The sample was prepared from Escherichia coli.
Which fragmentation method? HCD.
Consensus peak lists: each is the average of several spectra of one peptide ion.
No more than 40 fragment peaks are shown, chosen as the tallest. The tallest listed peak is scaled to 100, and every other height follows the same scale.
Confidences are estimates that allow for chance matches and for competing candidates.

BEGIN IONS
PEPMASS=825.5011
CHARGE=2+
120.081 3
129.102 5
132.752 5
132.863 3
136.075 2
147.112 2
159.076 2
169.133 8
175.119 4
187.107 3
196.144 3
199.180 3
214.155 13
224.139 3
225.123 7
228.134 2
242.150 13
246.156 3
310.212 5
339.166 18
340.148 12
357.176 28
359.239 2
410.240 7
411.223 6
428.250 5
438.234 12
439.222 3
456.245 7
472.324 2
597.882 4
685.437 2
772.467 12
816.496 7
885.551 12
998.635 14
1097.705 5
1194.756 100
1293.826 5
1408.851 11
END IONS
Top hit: QLDVPVLLSNVLIAR
Est. probability: 99%
Elemental formula: C75H132N20O21
Monoisotopic mass: 1648.9876 Da
Bonds covered: 12 of 14
Protein match: Protein AroM (aroM, P0AE28)
Protein positions: 204-218
Species: Escherichia coli
Annotation: 175.119 y1; 246.156 y2; 359.239 y3; 472.324 y4; 685.437 y6; 772.467 y7; 885.551 y8; 998.635 y9; 1097.705 y10; 1194.756 y11; 597.882 y11++; 1293.826 y12; 1408.851 y13; 242.150 b2; 357.176 b3; 456.245 b4; 224.139 b2-H2O; 225.123 b2-NH3; 339.166 b3-H2O; 340.148 b3-NH3; 438.234 b4-H2O; 439.222 b4-NH3; 214.155 a2; 428.250 a4; 816.496 precursor-H2O++; 310.212 int(PVL); 411.223 int(DVPV)